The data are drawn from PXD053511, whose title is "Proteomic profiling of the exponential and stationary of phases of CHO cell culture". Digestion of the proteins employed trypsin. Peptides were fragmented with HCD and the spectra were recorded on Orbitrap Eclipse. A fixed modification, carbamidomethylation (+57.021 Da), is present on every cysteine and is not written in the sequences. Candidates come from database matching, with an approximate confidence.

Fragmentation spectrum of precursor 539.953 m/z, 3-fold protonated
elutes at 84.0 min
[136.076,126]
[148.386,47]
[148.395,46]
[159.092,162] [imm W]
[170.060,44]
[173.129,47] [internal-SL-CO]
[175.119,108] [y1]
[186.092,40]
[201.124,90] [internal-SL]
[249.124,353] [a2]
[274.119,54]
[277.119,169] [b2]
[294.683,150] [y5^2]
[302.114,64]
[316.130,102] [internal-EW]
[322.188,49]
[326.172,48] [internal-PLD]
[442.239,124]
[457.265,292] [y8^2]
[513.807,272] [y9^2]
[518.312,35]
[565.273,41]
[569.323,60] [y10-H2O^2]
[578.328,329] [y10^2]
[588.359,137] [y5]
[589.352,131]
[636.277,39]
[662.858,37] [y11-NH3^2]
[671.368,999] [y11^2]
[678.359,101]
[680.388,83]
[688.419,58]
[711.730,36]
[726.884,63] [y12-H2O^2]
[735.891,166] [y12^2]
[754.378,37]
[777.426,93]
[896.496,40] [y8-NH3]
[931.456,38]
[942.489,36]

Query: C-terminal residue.
Arginine, i.e. R.

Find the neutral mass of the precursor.
The neutral mass is 1616.837 Da, from (m/z − 1.00728) × 3.

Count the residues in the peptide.
Residues: 13.

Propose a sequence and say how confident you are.
FEWELPLDGSLRR
ID confidence: firm, 99%